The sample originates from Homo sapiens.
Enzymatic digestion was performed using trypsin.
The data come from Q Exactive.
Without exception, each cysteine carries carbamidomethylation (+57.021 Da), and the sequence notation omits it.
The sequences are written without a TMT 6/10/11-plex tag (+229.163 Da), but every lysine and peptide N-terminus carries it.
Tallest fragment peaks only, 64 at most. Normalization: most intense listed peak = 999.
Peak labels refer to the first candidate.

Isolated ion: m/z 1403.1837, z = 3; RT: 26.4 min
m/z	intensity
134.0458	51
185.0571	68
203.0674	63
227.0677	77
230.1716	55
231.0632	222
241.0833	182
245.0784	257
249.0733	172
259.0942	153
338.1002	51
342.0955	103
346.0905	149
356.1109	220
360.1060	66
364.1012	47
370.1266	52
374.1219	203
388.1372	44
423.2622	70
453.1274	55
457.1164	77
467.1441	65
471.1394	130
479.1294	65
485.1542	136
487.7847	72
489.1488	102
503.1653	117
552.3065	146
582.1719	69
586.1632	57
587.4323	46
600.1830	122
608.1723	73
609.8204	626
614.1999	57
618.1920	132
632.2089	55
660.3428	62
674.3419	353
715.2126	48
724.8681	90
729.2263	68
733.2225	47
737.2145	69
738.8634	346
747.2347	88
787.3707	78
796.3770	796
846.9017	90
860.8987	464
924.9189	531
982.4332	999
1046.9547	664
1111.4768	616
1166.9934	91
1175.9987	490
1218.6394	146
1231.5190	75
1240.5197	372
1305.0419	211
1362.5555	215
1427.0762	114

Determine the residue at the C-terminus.
Aspartate, D.

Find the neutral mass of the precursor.
The expression (m/z − 1.00728) × 3 evaluates to 4206.529 Da.

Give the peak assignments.
134.0458 = y1+ | 249.0733 = y2+ | 364.1012 = y3+ | 479.1294 = y4+ | 608.1723 = y5+ | 737.2145 = y6+ | 587.4323 = b1+ | 423.2622 = b3++ | 487.7847 = b4++ | 552.3065 = b5++ | 1218.6394 = b6+ | 609.8204 = b6++ | 674.3419 = b7++ | 738.8634 = b8++ | 796.3770 = b9++ | 860.8987 = b10++ | 231.0632 = y2-H2O+ | 346.0905 = y3-H2O+ | 787.3707 = b9-H2O++ | 342.0955 = internal DED-H2O | 356.1109 = internal EED-H2O | 360.1060 = internal DED | 370.1266 = internal EEE-H2O | 374.1219 = internal EED | 388.1372 = internal EEE | 489.1488 = internal DEED | 503.1653 = internal EEED | 230.1716 = tag ion

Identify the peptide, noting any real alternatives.
KEEEEDEEDEEDEEEEEDEEDEDEEEDDDD
Estimated confidence: 0.99

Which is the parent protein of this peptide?
High mobility group protein B1 (HMGB1, P09429), residues 185 to 214.

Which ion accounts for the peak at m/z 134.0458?
The ion y1+ gives the peak at m/z 134.0458; it corresponds to the last residue (D), charge 1+.

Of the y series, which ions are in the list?
y1, y2, y3, y4, y5 and y6.

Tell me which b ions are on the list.
b1, b3, b4, b5, b6, b7, b8, b9 and b10.